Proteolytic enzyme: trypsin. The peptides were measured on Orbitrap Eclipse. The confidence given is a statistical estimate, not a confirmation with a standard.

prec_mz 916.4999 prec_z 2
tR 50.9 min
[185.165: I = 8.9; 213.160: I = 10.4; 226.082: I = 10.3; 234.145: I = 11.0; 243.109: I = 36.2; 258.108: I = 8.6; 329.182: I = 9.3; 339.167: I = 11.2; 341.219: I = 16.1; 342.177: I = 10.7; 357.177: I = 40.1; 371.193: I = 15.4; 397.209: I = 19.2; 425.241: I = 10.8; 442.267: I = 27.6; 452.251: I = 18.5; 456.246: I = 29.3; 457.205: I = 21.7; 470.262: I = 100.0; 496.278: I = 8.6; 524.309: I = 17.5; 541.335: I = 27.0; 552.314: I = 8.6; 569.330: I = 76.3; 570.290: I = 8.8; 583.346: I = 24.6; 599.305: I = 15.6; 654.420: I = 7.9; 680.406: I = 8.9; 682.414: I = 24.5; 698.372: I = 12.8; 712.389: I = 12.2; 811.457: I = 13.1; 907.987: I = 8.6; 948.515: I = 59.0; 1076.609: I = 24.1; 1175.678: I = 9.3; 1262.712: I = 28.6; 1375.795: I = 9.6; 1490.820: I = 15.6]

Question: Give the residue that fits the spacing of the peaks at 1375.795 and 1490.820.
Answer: gap=115.025; residue=aspartate (D); residue mass=115.027

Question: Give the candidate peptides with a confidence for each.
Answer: NQVDISVKPGAQVVYSK (high, 99%)

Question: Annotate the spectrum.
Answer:
226.082 b2-NH3+
234.145 y2+
243.109 b2+
342.177 b3+
397.209 y3+
456.246 QVDI internal
457.205 b4+
496.278 y4+
552.314 PGAQVV internal
570.290 b5+
907.987 precursor-NH3++
948.515 y9+
1076.609 y10+
1175.678 y11+
1262.712 y12+
1375.795 y13+
1490.820 y14+

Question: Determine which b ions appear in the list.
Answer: b2, b3, b4 and b5.